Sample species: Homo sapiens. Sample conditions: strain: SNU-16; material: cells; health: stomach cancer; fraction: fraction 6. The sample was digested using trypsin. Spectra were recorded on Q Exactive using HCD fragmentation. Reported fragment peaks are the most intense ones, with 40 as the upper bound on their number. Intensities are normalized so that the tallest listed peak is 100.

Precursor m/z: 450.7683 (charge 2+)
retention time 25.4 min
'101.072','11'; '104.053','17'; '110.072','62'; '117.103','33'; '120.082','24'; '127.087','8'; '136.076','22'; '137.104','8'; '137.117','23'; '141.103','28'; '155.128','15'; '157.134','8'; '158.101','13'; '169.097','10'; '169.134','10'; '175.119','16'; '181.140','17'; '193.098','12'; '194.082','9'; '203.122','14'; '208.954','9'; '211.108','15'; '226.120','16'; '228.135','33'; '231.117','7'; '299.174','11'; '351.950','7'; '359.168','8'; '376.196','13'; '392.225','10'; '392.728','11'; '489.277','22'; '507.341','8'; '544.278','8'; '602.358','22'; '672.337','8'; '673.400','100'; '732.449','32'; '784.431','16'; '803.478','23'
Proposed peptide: VQALLNSR
How sure: 0.98
PTMs: none; Elemental formula: C38H69N13O12; Precursor error: +3.5 ppm; Matched intensity: 37%; Protein: Unconventional myosin-Vc (MYO5C, Q9NQX4); Residues: 1691-1698; Protein's organism: Homo sapiens; Measured neutral mass: 899.522 Da; Stretches of unproven order: V1-Q2, N6-S7
Fragment ions: 175.119 [y1], 376.196 [y3], 489.277 [y4], 602.358 [y5], 673.400 [y6], 228.135 [b2], 299.174 [b3], 359.168 [y3-17], 784.431 [y7-17], 392.225 [y7-18(2+)], 211.108 [b2-17], 101.072 [immonium Q]